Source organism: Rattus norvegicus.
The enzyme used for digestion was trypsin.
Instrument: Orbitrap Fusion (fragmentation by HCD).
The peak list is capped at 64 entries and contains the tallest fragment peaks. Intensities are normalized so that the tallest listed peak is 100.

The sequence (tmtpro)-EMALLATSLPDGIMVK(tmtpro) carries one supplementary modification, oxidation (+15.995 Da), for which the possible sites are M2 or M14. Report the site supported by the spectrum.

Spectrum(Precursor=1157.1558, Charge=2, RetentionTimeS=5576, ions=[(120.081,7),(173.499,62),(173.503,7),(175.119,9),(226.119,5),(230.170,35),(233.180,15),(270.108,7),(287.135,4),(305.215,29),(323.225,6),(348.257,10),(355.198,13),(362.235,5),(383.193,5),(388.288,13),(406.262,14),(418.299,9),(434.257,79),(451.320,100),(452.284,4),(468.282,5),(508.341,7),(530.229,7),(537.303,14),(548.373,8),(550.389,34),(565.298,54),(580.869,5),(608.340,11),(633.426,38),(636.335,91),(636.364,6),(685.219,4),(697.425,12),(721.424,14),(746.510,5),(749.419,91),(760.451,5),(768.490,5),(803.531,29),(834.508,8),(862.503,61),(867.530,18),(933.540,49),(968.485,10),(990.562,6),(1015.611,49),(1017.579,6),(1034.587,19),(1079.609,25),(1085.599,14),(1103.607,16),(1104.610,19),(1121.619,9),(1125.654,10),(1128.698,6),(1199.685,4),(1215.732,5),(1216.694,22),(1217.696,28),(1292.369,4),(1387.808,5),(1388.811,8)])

With the modification at M14, the peptide reads (tmtpro)-EMALLATSLPDGIM(ox)VK(tmtpro). Evidence: b3 at 636.335, b4 at 749.419 and b5 at 862.503. Fits M14. Does not fit M2.

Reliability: secure
Explained peaks:
* 451.32 = y1 +K(tmtpro)
* 550.39 = y2 +V
* 697.43 = y3 +M(ox)
* 867.53 = y5 +GI
* 1079.61 = y7 +PD
* 434.26 = b1 +(tmtpro)-E
* 565.30 = b2 +M
* 636.34 = b3 +A
* 749.42 = b4 +L
* 862.50 = b5 +L
* 933.54 = b6 +A
* 1034.59 = b7 +T
* 1121.62 = b8 +S
* 633.43 = y3-64
* 746.51 = y4-64
* 803.53 = y5-64
* 1015.61 = y7-64
* 1128.70 = y8-64
* 1215.73 = y9-64
* 1387.81 = y11-64
* 1103.61 = b8-18
* 1216.69 = b9-18
* 406.26 = a1
* 537.30 = a2
* 608.34 = a3
* 721.42 = a4
* 834.51 = a5
* 270.11 = internal-PDG
* 383.19 = internal-LPDG
* 530.23 = internal-PDGIM(ox)
* 305.22 = cleaved tag
* 1104.61 = b8-18 iso1
* 1217.70 = b9-18 iso1